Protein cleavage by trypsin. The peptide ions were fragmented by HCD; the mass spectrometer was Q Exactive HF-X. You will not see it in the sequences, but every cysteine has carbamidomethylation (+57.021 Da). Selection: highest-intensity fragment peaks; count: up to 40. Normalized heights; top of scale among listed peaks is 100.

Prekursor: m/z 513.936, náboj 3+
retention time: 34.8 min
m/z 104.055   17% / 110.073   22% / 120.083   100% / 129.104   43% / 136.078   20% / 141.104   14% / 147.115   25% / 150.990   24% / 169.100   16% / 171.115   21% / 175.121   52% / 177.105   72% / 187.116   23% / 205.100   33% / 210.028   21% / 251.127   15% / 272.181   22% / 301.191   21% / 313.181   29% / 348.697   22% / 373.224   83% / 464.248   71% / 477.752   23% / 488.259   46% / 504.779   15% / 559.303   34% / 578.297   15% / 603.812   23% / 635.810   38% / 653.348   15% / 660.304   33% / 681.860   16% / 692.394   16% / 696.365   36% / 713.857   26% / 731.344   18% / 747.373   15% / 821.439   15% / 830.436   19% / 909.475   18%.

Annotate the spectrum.
175.121  y1 +R
559.303  y6
696.365  y7 +H
909.475  y9 +NV
504.779  y10^2+ +V
578.297  y11^2+ +M[Oxidation]
635.810  y12^2+ +D
713.857  y14^2+ +GV
171.115  b2 +LG
603.812  y12-CH4SO^2+
681.860  y14-CH4SO^2+
104.055  imm(M)
110.073  imm(H)

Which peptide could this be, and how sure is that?
1. LGVDM[Oxidation]VNVHAAGGQR	99%

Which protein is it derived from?
Orotidine 5'-phosphate decarboxylase (pyrF, A0A2X0SGG8, Brochothrix thermosphacta), residues 78 to 92.

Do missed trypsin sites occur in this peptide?
No missed cleavages.

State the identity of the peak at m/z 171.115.
The ion b2 gives the peak at m/z 171.115; it corresponds to the first 2 residues (LG), charge 1+.

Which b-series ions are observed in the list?
b2.